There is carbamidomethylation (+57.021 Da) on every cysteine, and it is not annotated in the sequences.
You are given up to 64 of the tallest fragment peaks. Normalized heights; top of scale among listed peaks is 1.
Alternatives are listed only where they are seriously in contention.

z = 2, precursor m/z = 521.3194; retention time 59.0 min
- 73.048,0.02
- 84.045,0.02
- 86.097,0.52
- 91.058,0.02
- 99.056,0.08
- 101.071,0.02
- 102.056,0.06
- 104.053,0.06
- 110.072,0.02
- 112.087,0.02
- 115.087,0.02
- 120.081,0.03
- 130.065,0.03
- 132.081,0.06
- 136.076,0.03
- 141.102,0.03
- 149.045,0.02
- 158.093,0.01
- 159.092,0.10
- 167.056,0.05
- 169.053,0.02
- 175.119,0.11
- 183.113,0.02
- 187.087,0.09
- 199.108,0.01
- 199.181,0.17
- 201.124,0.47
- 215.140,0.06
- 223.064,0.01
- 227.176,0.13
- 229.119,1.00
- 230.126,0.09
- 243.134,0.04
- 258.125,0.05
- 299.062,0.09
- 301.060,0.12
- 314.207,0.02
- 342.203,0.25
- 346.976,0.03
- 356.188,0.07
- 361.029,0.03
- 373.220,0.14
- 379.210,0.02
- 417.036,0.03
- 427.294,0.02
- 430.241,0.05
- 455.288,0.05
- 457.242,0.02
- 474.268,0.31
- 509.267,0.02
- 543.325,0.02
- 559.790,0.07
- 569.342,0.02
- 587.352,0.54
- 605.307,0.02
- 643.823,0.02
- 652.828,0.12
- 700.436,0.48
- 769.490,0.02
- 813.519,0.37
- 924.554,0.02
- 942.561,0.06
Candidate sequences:
- VEILITPTR (confidence 0.99)
Mods: none | Theoretical neutral mass: 1040.6230 Da | Explained intensity: 76% | Backbone bonds with an ion: 7 of 8 | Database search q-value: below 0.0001 | Protein: OmpA/MotB domain protein (Pden_2875, A1B615) | Taxon: Paracoccus denitrificans | Neutral mass: 1040.624 Da | Order not fixed by the main ion series: P7-T8
Peak identities:
- 73.048,0.02 "n/a"
- 84.045,0.02 "imm E-H2O"
- 86.097,0.52 "imm L/I"
- 91.058,0.02 "n/a"
- 99.056,0.08 "n/a"
- 101.071,0.02 "n/a"
- 102.056,0.06 "imm E"
- 104.053,0.06 "n/a"
- 110.072,0.02 "n/a"
- 112.087,0.02 "imm R-NH3"
- 115.087,0.02 "n/a"
- 120.081,0.03 "n/a"
- 130.065,0.03 "n/a"
- 132.081,0.06 "n/a"
- 136.076,0.03 "n/a"
- 141.102,0.03 "n/a"
- 149.045,0.02 "n/a"
- 158.093,0.01 "y1-NH3"
- 159.092,0.10 "n/a"
- 167.056,0.05 "n/a"
- 169.053,0.02 "n/a"
- 175.119,0.11 "y1"
- 183.113,0.02 "n/a"
- 187.087,0.09 "n/a"
- 199.108,0.01 "TP internal"
- 199.181,0.17 "IL-CO internal"
- 201.124,0.47 "a2"
- 215.140,0.06 "IT internal"
- 223.064,0.01 "n/a"
- 227.176,0.13 "IL internal"
- 229.119,1.00 "b2"
- 230.126,0.09 "n/a"
- 243.134,0.04 "EI internal"
- 258.125,0.05 "n/a"
- 299.062,0.09 "n/a"
- 301.060,0.12 "n/a"
- 314.207,0.02 "a3"
- 342.203,0.25 "b3"
- 346.976,0.03 "n/a"
- 356.188,0.07 "n/a"
- 361.029,0.03 "n/a"
- 373.220,0.14 "y3"
- 379.210,0.02 "n/a"
- 417.036,0.03 "n/a"
- 427.294,0.02 "a4"
- 430.241,0.05 "n/a"
- 455.288,0.05 "b4"
- 457.242,0.02 "y4-NH3"
- 474.268,0.31 "y4"
- 509.267,0.02 "n/a"
- 543.325,0.02 "n/a"
- 559.790,0.07 "n/a"
- 569.342,0.02 "y5-H2O"
- 587.352,0.54 "y5"
- 605.307,0.02 "n/a"
- 643.823,0.02 "n/a"
- 652.828,0.12 "n/a"
- 700.436,0.48 "y6"
- 769.490,0.02 "n/a"
- 813.519,0.37 "y7"
- 924.554,0.02 "y8-H2O"
- 942.561,0.06 "y8"

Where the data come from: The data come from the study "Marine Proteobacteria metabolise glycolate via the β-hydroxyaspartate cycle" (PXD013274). Sample source (organism): Paracoccus denitrificans PD1222. Experimental condition: strain: PD1222; material: cells; time: mid-exponential phase; extract: SDS lysate, tryptic peptides (SP3). Digestion protease: trypsin. Mass spectrometer: Q Exactive.